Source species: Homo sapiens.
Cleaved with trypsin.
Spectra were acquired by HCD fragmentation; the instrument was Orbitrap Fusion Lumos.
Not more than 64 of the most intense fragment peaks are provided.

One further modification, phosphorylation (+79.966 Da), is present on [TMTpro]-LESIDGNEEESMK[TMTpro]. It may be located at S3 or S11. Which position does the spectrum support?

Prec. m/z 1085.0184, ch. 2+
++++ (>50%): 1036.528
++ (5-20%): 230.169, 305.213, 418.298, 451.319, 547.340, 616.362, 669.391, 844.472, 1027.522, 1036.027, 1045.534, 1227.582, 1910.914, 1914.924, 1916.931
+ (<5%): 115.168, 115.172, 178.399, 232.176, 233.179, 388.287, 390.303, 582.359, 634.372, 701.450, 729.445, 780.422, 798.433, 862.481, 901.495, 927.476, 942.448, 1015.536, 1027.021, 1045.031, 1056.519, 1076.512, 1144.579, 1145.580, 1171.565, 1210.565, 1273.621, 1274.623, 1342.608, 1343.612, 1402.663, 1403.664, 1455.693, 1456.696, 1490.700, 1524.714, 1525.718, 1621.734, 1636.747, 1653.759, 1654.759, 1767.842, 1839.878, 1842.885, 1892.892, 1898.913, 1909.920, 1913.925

Site: S3. Peptide: [TMTpro]-LES[Phospho]IDGNEEESMK[TMTpro]. Localization to S3 is in line with y3 at 669.391, y4 at 798.433 and y8 at 1227.582; localization to S11 is not.

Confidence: 0.99
Annotated peaks: 305.21 is cleaved tag; 390.30 is a1; 418.30 is b1; 451.32 is y1; 547.34 is b2; 582.36 is y2; 616.36 is b3-H3PO4; 669.39 is y3; 729.45 is b4-H3PO4; 780.42 is y4-H2O; 798.43 is y4; 844.47 is b5-H3PO4; 901.50 is b6-H3PO4; 927.48 is y5; 942.45 is b5; 1015.54 is b7-H3PO4; 1036.03 is precursor-H3PO4^2+; 1056.52 is y6; 1076.51 is precursor-NH3^2+; 1144.58 is b8-H3PO4; 1145.58 is b8-H3PO4 isotope; 1210.57 is y8-NH3; 1227.58 is y8; 1273.62 is b9-H3PO4; 1274.62 is b9-H3PO4 isotope; 1342.61 is y9; 1343.61 is y9 isotope; 1402.66 is b10-H3PO4; 1403.66 is b10-H3PO4 isotope; 1455.69 is y10; 1456.70 is y10 isotope; 1524.71 is y11-H3PO4; 1653.76 is y12-H3PO4; 1654.76 is y12-H3PO4 isotope